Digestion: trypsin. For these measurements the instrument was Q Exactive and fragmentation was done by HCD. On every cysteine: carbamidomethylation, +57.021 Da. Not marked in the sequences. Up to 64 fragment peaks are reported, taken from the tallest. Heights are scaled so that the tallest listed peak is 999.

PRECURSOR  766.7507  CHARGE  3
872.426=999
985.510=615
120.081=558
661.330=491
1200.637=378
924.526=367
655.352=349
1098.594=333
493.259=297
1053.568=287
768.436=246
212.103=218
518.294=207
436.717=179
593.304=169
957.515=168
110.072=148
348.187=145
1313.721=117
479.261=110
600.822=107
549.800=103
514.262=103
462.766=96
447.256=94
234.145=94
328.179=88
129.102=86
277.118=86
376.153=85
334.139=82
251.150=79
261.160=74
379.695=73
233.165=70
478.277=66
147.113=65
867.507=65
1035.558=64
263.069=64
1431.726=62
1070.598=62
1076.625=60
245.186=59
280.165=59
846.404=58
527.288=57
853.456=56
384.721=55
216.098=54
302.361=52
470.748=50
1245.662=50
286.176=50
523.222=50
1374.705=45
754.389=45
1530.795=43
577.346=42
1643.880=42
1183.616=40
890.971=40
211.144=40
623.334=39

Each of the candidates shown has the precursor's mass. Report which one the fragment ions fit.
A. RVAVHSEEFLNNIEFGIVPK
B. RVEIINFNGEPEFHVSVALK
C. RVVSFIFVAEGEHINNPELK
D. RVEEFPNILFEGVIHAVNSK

D

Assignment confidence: 99%
Ion assignments: 110.072 immonium H, 120.081 b2-NH3++, 129.102 y1-H2O, 147.113 y1, 212.103 internal PN, 233.165 internal LF-CO, 234.145 y2, 251.150 internal IH, 261.160 internal LF, 277.118 internal EF, 328.179 y6++, 334.139 internal FEG, 348.187 y3, 379.695 b6++, 384.721 y7++, 436.717 b7++, 447.256 y4, 462.766 y9++, 493.259 b8++, 514.262 b4, 518.294 y5, 527.288 y10++, 549.800 b9++, 600.822 y11++, 623.334 b10++, 655.352 y6, 661.330 b5, 768.436 y7, 867.507 y8, 872.426 b7, 890.971 b15++, 924.526 y9, 957.515 y17++, 985.510 b8, 1035.558 y10-H2O, 1053.568 y10, 1070.598 a9, 1098.594 b9, 1183.616 y11-NH3, 1200.637 y11, 1245.662 b10, 1313.721 y12, 1374.705 b11, 1431.726 b12, 1530.795 b13, 1643.880 b14